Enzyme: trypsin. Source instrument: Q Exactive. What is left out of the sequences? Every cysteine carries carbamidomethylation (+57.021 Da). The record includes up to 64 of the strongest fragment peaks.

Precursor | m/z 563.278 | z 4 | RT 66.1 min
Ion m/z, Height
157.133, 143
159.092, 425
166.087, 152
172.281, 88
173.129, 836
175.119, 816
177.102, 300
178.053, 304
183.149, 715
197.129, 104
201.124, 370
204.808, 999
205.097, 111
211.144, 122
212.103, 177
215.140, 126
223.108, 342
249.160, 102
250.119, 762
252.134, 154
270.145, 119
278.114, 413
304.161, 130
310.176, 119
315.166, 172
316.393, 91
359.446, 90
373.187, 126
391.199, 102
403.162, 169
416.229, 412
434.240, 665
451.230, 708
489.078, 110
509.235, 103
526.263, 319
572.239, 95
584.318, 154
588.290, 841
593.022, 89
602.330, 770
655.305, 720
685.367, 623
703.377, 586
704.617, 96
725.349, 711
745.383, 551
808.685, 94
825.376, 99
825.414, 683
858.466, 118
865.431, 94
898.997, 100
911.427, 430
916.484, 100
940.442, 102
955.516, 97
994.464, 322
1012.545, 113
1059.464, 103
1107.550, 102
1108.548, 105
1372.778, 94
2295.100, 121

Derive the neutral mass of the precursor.
2249.083 Da = 4 × (m/z − 1.00728).

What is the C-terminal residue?
That is arginine (R).

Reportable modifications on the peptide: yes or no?
Yes. The peptide carries the following: oxidation on M12.

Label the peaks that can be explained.
ion	m/z
y_1	175.119
y_2	304.161
y_3	451.230
y_4	588.290
y_5	725.349
y_6	911.427
b_4	434.240
b_6	602.330
b_7	703.377
b_9	916.484
y_7-CH4SO	994.464
y_8-CH4SO	1107.550
b_4-H2O	416.229
b_6-H2O	584.318
b_7-H2O	685.367
internal TPA-H2O	252.134
internal TPA	270.145
internal NYL	391.199
immonium W	159.092
y_8-CH4SO isotope	1108.548

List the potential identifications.
KGFTPATVNYLM[Oxidation]WHHFER, 99%
Likely also present: KADPNEPISWELYK (3+, m/z 563.95): y_2 310.176, b_3 315.166, b_5 526.263, b_6 655.305, y_6 825.414